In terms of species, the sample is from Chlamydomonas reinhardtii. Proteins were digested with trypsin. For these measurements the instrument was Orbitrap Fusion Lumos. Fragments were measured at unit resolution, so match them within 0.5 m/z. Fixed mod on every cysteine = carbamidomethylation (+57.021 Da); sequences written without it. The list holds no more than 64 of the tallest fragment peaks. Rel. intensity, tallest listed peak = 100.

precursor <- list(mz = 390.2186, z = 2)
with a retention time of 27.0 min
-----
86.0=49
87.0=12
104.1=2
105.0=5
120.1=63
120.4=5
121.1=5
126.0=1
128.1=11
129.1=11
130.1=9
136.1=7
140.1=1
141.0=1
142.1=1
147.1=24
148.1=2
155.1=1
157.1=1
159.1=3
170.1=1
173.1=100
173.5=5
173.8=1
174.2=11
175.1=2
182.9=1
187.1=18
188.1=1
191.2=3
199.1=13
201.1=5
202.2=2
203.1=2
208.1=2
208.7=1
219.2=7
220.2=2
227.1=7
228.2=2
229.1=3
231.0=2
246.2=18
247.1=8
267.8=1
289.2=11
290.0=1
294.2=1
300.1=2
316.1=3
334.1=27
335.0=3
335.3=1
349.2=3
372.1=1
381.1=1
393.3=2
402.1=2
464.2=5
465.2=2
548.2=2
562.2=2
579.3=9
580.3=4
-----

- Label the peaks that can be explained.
  147.1: y1
246.2: y2
393.3: y3
464.2: y4
579.3: y5
201.1: b2
316.1: b3
229.1: y2-NH3
173.1: a2
86.0: immonium L/I
120.1: immonium F
465.2: y4 iso1
580.3: y5 iso1

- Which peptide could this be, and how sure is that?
  SIDAFVK
Confidence in the match: high
Could also be: none found

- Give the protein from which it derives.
  Cyanobacterial aminoacyl-tRNA synthetase CAAD domain-containing protein (CHLRE_10g433950v5, A8IAW5), residues 139 to 145.

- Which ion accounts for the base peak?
  m/z 173.1 represents a2, namely the first 2 residues (SI), charge 1+, minus CO.